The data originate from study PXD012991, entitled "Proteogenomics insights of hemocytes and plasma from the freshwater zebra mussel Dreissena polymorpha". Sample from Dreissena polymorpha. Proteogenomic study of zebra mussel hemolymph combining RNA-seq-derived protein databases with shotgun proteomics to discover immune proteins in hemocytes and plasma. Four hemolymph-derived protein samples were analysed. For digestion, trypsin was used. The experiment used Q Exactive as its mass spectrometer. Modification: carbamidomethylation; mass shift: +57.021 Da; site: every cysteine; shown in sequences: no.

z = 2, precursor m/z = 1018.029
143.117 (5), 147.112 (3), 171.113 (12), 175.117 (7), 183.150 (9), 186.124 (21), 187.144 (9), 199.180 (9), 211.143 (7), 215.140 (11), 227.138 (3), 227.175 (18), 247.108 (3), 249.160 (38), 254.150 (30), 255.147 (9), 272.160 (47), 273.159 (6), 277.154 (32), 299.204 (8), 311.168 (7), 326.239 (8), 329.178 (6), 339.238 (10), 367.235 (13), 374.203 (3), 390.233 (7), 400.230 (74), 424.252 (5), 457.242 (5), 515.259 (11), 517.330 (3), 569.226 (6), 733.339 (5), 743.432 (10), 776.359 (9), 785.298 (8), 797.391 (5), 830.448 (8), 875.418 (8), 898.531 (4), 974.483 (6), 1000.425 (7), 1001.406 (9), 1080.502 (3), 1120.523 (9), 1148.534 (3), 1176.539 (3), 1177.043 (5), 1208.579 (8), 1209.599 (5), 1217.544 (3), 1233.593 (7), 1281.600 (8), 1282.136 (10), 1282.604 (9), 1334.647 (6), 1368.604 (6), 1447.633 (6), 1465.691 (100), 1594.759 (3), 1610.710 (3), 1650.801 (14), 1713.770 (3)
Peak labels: y1+ (175.117) | y4+ (400.230) | y5+ (515.259) | y7+ (776.359) | y13+ (1465.691) | y13++ (733.339) | y14++ (797.391) | y15+ (1650.801) | b2+ (171.113) | b3+ (272.160) | y2-NH3+ (255.147) | b3-H2O+ (254.150) | b4-H2O+ (367.235) | b5-H2O+ (424.252) | a2+ (143.117) | internal-GK (186.124) | internal-LT-CO (187.144) | internal-LT (215.140)
Potential peptides:
- GLTIGKPCSFVVNFN(+0.98)GAPR - confident
PTMs: deamidation on N15
Chemical formula: C91H143N25O26S
Calculated mass: 2034.0357 Da
Matched intensity: 53%
Bonds covered: 9 of 18
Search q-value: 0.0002
Taxon: Dreissena polymorpha
Neutral mass: 2034.043 Da